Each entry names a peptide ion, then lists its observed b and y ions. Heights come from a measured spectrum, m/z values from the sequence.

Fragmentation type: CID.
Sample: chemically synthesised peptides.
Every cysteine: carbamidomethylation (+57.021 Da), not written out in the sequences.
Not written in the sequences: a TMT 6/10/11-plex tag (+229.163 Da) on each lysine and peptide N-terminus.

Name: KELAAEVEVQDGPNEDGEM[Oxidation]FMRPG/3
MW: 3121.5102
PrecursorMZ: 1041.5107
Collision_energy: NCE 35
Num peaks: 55
329.193 40 y3
358.739 30 b2 2+
415.281 20 b3 2+
450.800 30 b4 2+
460.234 30 y4
486.318 40 b5 2+
550.839 280 b6 2+
587.428 40 b1
600.374 230 b7 2+
607.302 50 y5
664.895 729 b8 2+
698.287 50 y12 2+
714.429 420 b9 2+
716.471 40 b2
726.798 60 y13 2+
754.337 60 y6
778.458 340 b10 2+
784.311 20 y14 2+
829.555 40 b3
835.972 999 b11 2+
848.341 40 y15 2+
864.483 260 b12 2+
883.380 50 y7
897.875 40 y16 2+
900.592 60 b4
913.009 40 b13 2+
940.402 190 y8
962.396 30 y17 2+
970.030 110 b14 2+
971.629 80 b5
1011.930 30 y18 2+
1055.428 60 y9
1092.065 240 b16 2+
1100.672 100 b6
1111.970 20 y20 2+
1120.576 40 b17 2+
1184.471 50 y10
1185.097 130 b18 2+
1199.740 70 b7
1258.615 60 b19 2+
1298.514 10 y11
1328.783 110 b8
1332.149 70 b20 2+
1395.567 110 y12
1397.669 200 b21 2+
1427.851 100 b9
1452.588 230 y13
1475.720 60 b22 2+
1555.910 50 b10
1567.615 100 y14
1670.937 80 b11
1695.674 40 y15
1727.958 30 b12
1794.742 20 y16
1923.785 20 y17

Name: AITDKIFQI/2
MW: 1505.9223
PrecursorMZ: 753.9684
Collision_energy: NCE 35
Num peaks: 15
301.207 150 b1
414.291 130 b2
494.316 360 b5 2+
515.339 60 b3
550.858 430 b6 2+
624.392 579 b7 2+
630.366 799 b4
688.421 999 b8 2+
877.571 629 y5
987.624 40 b5
992.598 90 y6
1093.646 230 y7
1100.708 70 b6
1206.729 150 y8
1247.776 60 b7

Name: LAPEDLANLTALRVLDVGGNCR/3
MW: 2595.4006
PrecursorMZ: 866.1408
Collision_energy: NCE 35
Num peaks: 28
343.254 119 b1
414.291 149 b2
563.235 45 y5
640.387 45 b4
662.304 999 y6
665.356 15 y12 2+
755.414 298 b5
772.422 15 y14 2+
777.331 60 y7
804.470 75 b13 2+
829.444 30 y15 2+
868.498 30 b6
890.415 45 y8
910.546 75 b15 2+
921.504 537 y17 2+
939.535 45 b7
968.059 910 b16 2+
979.018 45 y18 2+
989.483 60 y9
1017.593 60 b17 2+
1043.539 30 y19 2+
1053.578 45 b8
1074.615 30 b19 2+
1092.066 477 y20 2+
1127.584 298 y21 2+
1131.636 45 b20 2+
1166.662 30 b9
1211.652 45 b21 2+

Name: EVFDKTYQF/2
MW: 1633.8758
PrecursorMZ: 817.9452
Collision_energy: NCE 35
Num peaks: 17
359.213 230 b1
457.208 20 y3
458.281 180 b2
539.321 130 b5 2+
589.308 20 y7 2+
589.845 280 b6 2+
605.350 100 b3
671.376 529 b7 2+
720.377 999 b4
735.406 989 b8 2+
915.514 819 y5
1030.541 140 y6
1077.635 40 b5
1177.609 230 y7
1178.682 110 b6
1276.677 180 y8
1341.745 40 b7

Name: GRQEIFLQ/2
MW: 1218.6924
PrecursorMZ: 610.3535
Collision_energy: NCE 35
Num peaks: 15
260.160 88 y2
287.192 88 b1
350.701 280 b4 2+
407.229 158 y3
443.293 35 b2
467.261 193 y7 2+
480.777 614 b6 2+
520.313 53 y4
537.319 999 b7 2+
700.394 70 b4
777.414 35 y6
813.478 123 b5
933.515 70 y7
960.546 210 b6
1073.630 193 b7

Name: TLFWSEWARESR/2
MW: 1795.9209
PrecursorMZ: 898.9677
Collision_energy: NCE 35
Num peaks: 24
262.151 166 y2
331.218 208 b1
402.709 42 y6 2+
444.302 208 b2
591.370 333 b3
618.332 42 y5
677.320 83 y10 2+
703.875 125 b9 2+
733.862 166 y11 2+
768.396 291 b10 2+
777.450 291 b4
804.411 624 y6
811.912 833 b11 2+
864.482 250 b5
993.524 624 b6
1020.486 166 y8
1179.604 83 b7
1206.565 83 y9
1250.641 166 b8
1353.633 125 y10
1406.742 208 b9
1466.718 83 y11
1535.784 999 b10
1622.816 291 b11

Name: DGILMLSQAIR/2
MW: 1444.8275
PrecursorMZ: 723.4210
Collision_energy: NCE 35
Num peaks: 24
288.203 67 y2
344.211 78 y6 2+
345.197 544 b1
359.240 78 y3
402.219 389 b2
409.731 11 y7 2+
466.273 11 y8 2+
487.299 588 y4
515.303 744 b3
522.815 22 y9 2+
551.326 22 y10 2+
574.331 300 y5
628.387 999 b4
687.415 444 y6
759.427 977 b5
818.455 544 y7
872.511 577 b6
931.539 932 y8
959.543 222 b7
1044.623 133 y9
1087.602 244 b8
1101.645 899 y10
1158.639 522 b9
1271.723 322 b10

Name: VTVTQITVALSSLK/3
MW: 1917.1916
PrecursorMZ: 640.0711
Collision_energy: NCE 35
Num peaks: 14
376.276 999 y1
473.810 30 y7 2+
489.360 470 y2
524.334 10 y8 2+
529.355 10 b3
576.392 230 y3
580.876 20 y9 2+
663.424 220 y4
758.461 40 b5
776.508 40 y5
847.545 50 y6
871.545 20 b6
1071.661 10 b8
1142.698 10 b9

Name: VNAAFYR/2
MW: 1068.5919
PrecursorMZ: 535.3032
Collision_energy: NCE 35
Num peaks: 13
175.119 210 y1
278.648 20 y4 2+
329.239 230 b1
338.182 50 y2
443.282 110 b2
485.251 50 y3
514.319 290 b3
556.288 70 y4
585.356 569 b4
627.325 90 y5
732.424 999 b5
741.368 480 y6
895.488 440 b6

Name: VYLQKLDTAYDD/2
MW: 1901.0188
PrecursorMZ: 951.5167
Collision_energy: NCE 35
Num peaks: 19
329.239 50 b1
492.302 60 b2
602.397 80 b6 2+
605.386 50 b3
659.910 829 b7 2+
710.434 190 b8 2+
733.445 50 b4
745.953 290 b9 2+
787.401 10 y11 2+
812.331 10 y7
827.484 290 b10 2+
884.998 999 b11 2+
1090.703 30 b5
1169.589 40 y8
1203.786 20 b6
1297.647 20 y9
1318.813 30 b7
1410.731 20 y10
1573.795 50 y11

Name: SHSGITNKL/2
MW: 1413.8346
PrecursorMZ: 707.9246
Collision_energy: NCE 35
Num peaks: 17
299.661 20 b4 2+
317.202 160 b1
454.261 220 b2
489.360 150 y2
541.293 230 b3
549.827 210 y8 2+
598.315 250 b4
603.403 200 y3
642.377 999 b8 2+
704.450 20 y4
711.399 40 b5
812.446 50 b6
817.534 100 y5
874.556 450 y6
926.489 100 b7
961.588 500 y7
1098.647 340 y8

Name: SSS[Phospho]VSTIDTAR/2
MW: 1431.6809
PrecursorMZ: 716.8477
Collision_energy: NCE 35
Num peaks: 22
246.156 30 y2
317.202 70 b1
347.204 779 y3
404.234 80 b2
431.735 20 y8 2+
462.231 160 y4
515.234 40 y9 2+
558.750 80 y10 2+
571.233 80 b3
575.315 150 y5
670.301 100 b4
676.362 999 y6
757.333 30 b5
763.394 410 y7
858.381 50 b6
862.463 609 y8
971.465 70 b7
1029.461 10 y9
1086.492 450 b8
1116.493 30 y10
1187.539 20 b9
1258.577 40 b10

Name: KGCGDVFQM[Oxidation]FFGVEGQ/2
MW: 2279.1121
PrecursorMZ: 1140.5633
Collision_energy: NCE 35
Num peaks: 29
489.230 180 y5
587.428 120 b1
636.299 80 y6
644.450 30 b2
675.866 300 b8 2+
749.383 240 b9 2+
783.367 60 y7
804.480 20 b3
822.918 210 b10 2+
861.502 30 b4
896.452 340 b11 2+
924.963 460 b12 2+
930.403 50 y8
974.497 430 b13 2+
976.529 729 b5
1039.018 999 b14 2+
1058.461 60 y9
1067.529 200 b15 2+
1075.597 260 b6
1205.530 20 y10
1222.665 280 b7
1304.598 30 y11
1350.724 320 b8
1497.759 110 b9
1644.828 90 b10
1693.698 20 y15
1791.896 70 b11
1848.918 20 b12
1947.986 10 b13

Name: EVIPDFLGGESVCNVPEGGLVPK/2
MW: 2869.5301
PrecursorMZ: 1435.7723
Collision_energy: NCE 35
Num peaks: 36
458.281 190 b2
473.328 749 y2
571.365 410 b3
572.397 120 y3
668.418 10 b4
685.481 20 y4
742.502 30 y5
783.445 410 b5
799.524 130 y6
885.966 20 y15 2+
928.567 20 y7
930.513 120 b6
1025.619 999 y8
1043.597 200 b7
1044.553 50 y18 2+
1100.619 80 b8
1102.067 30 y19 2+
1124.688 90 y9
1150.593 50 y20 2+
1157.640 50 b9
1207.135 20 y21 2+
1238.731 50 y10
1286.683 180 b10
1373.715 80 b11
1398.761 180 y11
1472.783 70 b12
1497.830 40 y12
1584.862 150 y13
1632.814 60 b13
1713.904 20 y14
1746.857 230 b14
1770.926 60 y15
1827.947 250 y16
1845.925 759 b15
1941.031 50 y17
1942.978 10 b16